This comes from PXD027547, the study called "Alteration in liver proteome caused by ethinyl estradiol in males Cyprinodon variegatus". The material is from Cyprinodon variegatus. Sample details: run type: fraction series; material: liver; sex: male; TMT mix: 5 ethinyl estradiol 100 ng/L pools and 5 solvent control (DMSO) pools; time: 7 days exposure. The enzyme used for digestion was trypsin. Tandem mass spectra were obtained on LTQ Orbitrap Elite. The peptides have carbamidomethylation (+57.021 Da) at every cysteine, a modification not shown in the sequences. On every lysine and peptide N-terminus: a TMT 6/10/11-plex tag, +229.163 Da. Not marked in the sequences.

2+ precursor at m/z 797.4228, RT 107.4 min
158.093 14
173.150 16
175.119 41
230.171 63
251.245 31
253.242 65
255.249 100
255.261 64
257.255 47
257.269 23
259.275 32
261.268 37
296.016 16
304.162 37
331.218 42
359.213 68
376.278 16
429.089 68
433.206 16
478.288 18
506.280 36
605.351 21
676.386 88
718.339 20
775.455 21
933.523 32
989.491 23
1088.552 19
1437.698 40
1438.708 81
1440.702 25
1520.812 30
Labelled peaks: 175.119: y(1) +R | 304.162: y(2) +E | 433.206: y(3) +E | 718.339: y(6) +GVE | 989.491: y(9) +AVT | 1088.552: y(10) +V | 359.213: b(1) +E | 506.280: b(2) +F | 605.351: b(3) +V | 676.386: b(4) +A | 775.455: b(5) +V | 933.523: b(7) +TG | 158.093: y(1)-NH3 | 331.218: a(1) | 478.288: a(2) | 230.171: intact tag
Suggested sequence: EFVAVTGVEEER - 99%
PTMs: only the fixed ones
Chemical formula: C67[13C]4H113N16[15N]O24
Theoretical neutral mass: 1592.8249 Da
Error: +3.9 ppm
Matched intensity: 45%
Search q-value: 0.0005
Source protein: NSFL1 cofactor p47 (A0A3Q2E0T4)
Protein positions: 10-21
Measured neutral mass: 1592.831 Da
Residues whose order the peaks leave open: V8-E9